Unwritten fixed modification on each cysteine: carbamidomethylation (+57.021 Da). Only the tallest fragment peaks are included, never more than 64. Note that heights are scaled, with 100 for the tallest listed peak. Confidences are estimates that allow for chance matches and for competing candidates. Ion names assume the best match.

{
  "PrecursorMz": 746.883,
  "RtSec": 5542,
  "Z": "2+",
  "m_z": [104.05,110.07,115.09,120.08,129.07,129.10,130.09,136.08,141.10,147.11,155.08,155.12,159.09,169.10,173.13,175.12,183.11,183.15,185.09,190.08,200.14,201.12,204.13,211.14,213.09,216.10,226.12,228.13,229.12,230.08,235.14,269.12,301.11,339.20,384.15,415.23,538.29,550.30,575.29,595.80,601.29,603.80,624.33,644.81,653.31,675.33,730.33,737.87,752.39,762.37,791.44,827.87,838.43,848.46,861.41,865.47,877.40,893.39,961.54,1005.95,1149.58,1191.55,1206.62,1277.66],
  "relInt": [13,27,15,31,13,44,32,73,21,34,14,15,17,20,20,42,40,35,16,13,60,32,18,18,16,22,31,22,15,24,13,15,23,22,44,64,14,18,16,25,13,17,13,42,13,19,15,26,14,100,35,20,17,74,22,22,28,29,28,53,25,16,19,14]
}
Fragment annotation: 175.12 (y1+ +R) | 538.29 (y4+ +YLS) | 791.44 (y7+ +PGV) | 848.46 (y8+ +G) | 961.54 (y9+ +L) | 1206.62 (y12+ +GGM) | 1277.66 (y13+ +A) | 216.10 (b2+ +QS) | 269.12 (b3-H2O+) | 384.15 (b5-NH3+) | 737.87 (parent-H2O++) | 104.05 (M immonium) | 136.08 (Y immonium)
Leading candidate: QSAGGMLGPGVYLSR
How sure: 99%
Elemental formula: C64H105N19O20S; Monoisotopic mass: 1491.7504 Da; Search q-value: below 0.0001; Precursor neutral mass: 1491.751 Da; Residues whose order the peaks leave open: Q1-S2, G4-M6, P9-V11, Y12-S14

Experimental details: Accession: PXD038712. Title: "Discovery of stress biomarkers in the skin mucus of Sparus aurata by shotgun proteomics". Sample origin: Sparus aurata. Experimental condition: material: skin mucus; treatment: hypoxia. The protein sample was treated with trypsin for digestion. The instrument used was Q Exactive.